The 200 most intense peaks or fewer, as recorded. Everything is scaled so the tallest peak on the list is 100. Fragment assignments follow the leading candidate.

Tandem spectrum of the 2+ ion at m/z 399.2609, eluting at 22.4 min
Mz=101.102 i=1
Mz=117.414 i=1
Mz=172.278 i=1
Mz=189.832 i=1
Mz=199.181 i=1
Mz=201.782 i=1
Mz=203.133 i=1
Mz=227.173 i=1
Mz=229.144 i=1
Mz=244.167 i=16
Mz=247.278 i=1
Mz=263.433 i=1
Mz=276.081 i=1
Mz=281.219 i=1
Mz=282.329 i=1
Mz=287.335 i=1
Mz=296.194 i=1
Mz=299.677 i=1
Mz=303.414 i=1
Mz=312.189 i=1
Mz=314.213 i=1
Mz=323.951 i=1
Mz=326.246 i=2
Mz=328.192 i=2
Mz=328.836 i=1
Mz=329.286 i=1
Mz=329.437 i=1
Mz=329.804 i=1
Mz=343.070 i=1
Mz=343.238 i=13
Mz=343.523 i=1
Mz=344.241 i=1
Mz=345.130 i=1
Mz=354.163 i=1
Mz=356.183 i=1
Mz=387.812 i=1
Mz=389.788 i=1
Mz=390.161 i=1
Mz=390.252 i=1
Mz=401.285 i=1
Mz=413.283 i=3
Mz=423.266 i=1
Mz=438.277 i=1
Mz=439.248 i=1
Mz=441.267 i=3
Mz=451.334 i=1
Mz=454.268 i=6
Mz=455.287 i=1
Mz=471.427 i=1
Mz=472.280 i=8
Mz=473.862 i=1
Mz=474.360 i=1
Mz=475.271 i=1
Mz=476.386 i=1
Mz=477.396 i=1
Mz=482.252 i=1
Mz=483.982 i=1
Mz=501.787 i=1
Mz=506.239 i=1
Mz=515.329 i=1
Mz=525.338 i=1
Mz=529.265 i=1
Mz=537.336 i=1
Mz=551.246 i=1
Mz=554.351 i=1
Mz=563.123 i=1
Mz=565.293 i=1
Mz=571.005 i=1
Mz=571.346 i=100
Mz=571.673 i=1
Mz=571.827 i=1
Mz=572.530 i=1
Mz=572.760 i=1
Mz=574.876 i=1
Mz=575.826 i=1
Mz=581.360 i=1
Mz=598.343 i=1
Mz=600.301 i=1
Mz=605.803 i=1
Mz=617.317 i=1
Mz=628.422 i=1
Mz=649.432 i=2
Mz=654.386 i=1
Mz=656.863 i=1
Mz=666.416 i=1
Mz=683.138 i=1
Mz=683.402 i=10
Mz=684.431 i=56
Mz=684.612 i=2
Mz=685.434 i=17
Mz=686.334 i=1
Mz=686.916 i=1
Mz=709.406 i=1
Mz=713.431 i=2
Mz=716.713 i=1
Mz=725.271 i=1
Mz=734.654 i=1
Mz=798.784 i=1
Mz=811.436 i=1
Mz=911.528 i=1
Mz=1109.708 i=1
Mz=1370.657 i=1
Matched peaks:
199.181	a(2)
227.173	b(2)
244.167	y(2)
326.246	b(3)
343.238	y(3)
344.241	y(3) M+1
390.252	precursor-H2O++
454.268	y(4)-H2O
455.287	b(4)
472.280	y(4)
554.351	b(5)
571.346	y(5)
666.416	y(6)-H2O
684.431	y(6)
685.434	y(6) M+1
Shortlist: {"LLVEVPK": "confident"}
Mods: none; Chemical formula: C38H68N8O10; Calculated monoisotopic mass: 796.5058 Da; Intensity explained: 78%; Cleavages seen: 5 of 6; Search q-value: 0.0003; Neutral mass: 796.507 Da

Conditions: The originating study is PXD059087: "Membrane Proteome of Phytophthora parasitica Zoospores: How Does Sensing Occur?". The specimen is from Phytophthora nicotianae. The study asks which membrane proteins of Phytophthora parasitica zoospores could mediate environmental sensing, and whether they are polarized between flagella and cell body. Flagella and cell bodies were separated by vortexing, enriched for membrane proteins, gel-fractionated into bands and analysed by label-free LC-MS/MS in four biological replicates per fraction. Experimental condition: material: zoospore flagella membrane fraction; time: zoospore stage; medium: V8 liquid medium, then 2% water agar for 7 days, zoospores released in water; extract: membrane-enriched (Mem-PER), SDS-PAGE gel band in-gel tryptic digest. Protease for the digest: trypsin. The data come from timsTOF Pro.